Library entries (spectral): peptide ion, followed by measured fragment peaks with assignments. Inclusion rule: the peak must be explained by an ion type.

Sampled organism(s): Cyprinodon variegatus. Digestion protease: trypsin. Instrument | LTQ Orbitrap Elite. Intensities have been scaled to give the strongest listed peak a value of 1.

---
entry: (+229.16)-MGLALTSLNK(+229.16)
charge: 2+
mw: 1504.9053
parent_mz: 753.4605
x: [230.170,361.211,376.276,418.233,490.320,503.322,531.316,574.358,602.354,603.400,715.435,791.483,1505.906]
int: [1.000,0.182,0.158,0.181,0.153,0.191,0.271,0.106,0.463,0.108,0.409,0.198,0.546]
assignment: ["intact tag","b1","y1","b2","y2","a3","b3","a4","b4","y3","b5","y5","precursor"]
Probability correct: 99%

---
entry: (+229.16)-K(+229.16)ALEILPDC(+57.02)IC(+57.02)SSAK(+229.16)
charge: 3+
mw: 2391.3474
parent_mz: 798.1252
x: [133.044,230.170,373.118,376.275,447.313,534.347,621.375,771.550,781.408,872.598,894.490,900.593,985.680,1013.676,1098.763,1126.758,1266.593,1621.816]
int: [0.036,0.195,0.086,0.067,0.059,0.086,0.118,0.067,0.158,0.223,0.033,1.000,0.184,0.243,0.076,0.152,0.052,0.021]
assignment: ["immonium C(cam)","intact tag","PDC(+57.02) internal","y1","y2","y3","y4","b3","y5","a4","y6","b4","a5","b5","a6","b6","y9","y12"]
Probability correct: 99%